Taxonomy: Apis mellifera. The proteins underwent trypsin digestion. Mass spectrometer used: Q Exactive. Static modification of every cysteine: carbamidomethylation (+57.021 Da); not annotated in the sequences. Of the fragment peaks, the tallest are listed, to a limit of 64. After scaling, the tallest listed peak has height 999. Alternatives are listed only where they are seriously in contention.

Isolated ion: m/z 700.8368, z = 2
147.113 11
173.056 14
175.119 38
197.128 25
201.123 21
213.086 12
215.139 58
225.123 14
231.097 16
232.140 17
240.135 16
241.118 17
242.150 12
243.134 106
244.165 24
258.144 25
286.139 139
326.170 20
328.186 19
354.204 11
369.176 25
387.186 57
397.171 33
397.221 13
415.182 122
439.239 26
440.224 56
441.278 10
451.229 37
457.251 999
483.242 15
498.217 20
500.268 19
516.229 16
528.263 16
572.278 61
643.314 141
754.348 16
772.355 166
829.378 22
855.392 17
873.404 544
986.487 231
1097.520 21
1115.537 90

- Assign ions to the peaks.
  y1 at 175.119, y2 at 232.140, y4 at 457.251, y5 at 572.278, y6 at 643.314, y7 at 772.355, y8 at 873.404, y9 at 986.487, y10 at 1115.537, b2 at 173.056, b3 at 286.139, b4 at 415.182, b5 at 528.263, y4-H2O at 439.239, y4-NH3 at 440.224, y7-H2O at 754.348, y8-H2O at 855.392, y10-H2O at 1097.520, b4-H2O at 397.171, a3 at 258.144, a4 at 387.186, a5 at 500.268, internal IT-H2O at 197.128, internal DP at 213.086, internal IT at 215.139, internal IE-H2O at 225.123, internal TE at 231.097, internal IE at 243.134

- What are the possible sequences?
  GDIEITEADPQGR
Confidence: very high
Lower-ranked matches: none found

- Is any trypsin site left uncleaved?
  No, none.

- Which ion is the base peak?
  The ion at m/z 457.251 is y4, corresponding to the last 4 residues (PQGR), charge 1+.

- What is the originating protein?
  Lamin-C isoform X1 (LOC413222, A0A7M7IPV2), residues 454 to 466.

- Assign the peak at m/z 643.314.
  The ion y6 accounts for m/z 643.314: the last 6 residues (ADPQGR), charge 1+.